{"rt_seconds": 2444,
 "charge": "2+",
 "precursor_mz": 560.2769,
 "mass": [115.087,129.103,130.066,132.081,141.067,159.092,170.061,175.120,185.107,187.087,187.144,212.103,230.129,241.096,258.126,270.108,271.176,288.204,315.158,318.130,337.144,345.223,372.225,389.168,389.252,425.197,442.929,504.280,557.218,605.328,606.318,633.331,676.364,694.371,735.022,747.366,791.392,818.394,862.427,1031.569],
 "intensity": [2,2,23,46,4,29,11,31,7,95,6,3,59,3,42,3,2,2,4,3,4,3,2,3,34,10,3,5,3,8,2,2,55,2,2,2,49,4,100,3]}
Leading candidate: AWADATDTIR
Posterior probability: 98%
Competing matches: n/a
Calculated mass: 1118.5356 Da; Backbone bonds with an ion: 8 of 9; From protein: Alkyl hydroperoxide reductase C (ahpC, A0A0B7GXQ1); Order not shown by the fragments: A1-W2
Labelled peaks: 159.092: imm(W); 175.120: y1; 230.129: a2; 258.126: b2; 271.176: y2-NH3; 288.204: y2; 318.130: int(TDT); 372.225: y3-NH3; 389.168: int(ATDT); 389.252: y3; 504.280: y4; 605.328: y5; 676.364: y6; 791.392: y7; 862.427: y8

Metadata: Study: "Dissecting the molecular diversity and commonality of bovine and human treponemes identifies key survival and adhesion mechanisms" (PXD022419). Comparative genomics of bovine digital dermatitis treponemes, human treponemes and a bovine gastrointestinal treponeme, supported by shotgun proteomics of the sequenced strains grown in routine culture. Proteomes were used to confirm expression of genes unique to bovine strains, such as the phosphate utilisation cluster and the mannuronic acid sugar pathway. Sample conditions: material: cell pellet. The peptides come from proteins digested with trypsin. The instrument in this experiment was Q Exactive.